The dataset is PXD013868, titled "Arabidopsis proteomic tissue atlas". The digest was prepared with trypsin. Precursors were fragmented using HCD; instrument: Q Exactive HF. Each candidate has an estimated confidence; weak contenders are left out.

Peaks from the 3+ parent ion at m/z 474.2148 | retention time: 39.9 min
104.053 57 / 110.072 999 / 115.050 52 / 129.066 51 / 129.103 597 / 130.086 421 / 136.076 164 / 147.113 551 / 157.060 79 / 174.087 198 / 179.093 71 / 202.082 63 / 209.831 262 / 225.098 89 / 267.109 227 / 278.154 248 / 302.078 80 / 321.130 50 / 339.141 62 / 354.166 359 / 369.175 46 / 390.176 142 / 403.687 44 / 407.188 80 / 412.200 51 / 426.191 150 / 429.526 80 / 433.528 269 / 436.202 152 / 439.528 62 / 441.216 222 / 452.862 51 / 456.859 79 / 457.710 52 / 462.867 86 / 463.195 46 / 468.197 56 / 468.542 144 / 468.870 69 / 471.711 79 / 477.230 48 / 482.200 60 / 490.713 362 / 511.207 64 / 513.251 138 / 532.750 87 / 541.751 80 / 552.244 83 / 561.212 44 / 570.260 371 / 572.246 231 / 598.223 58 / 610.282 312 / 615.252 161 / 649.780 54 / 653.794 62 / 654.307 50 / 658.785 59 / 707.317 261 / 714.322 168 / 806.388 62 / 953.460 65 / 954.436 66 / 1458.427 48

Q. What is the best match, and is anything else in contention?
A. NSHEFVHEYMK
Confidence in the match: 99%

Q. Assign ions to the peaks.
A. 110.072 immonium H, 129.103 y1-H2O, 147.113 y1, 130.086 y1-NH3, 570.260 y4, 490.713 b8²⁺, 354.166 y5²⁺, 610.282 y9²⁺, 707.317 y5, 278.154 y2, 572.246 b9²⁺, 267.109 int. HE, 441.216 y3, 174.087 a2, 714.322 b6, 136.076 immonium Y, 615.252 b5, 436.202 y10³⁺, 426.191 b7²⁺, 468.542 prec-NH3³⁺, 225.098 int. SH, 532.750 y8-H2O²⁺, 552.244 y4-H2O, 407.188 y9³⁺, 541.751 y8²⁺, 953.460 y7, 202.082 b2, 806.388 y6, 653.794 y10²⁺, 339.141 b3, 482.200 b8-NH3²⁺, 598.223 b5-NH3, 104.053 immonium M, 321.130 b3-H2O, 477.230 y7²⁺, 561.212 int. HEYM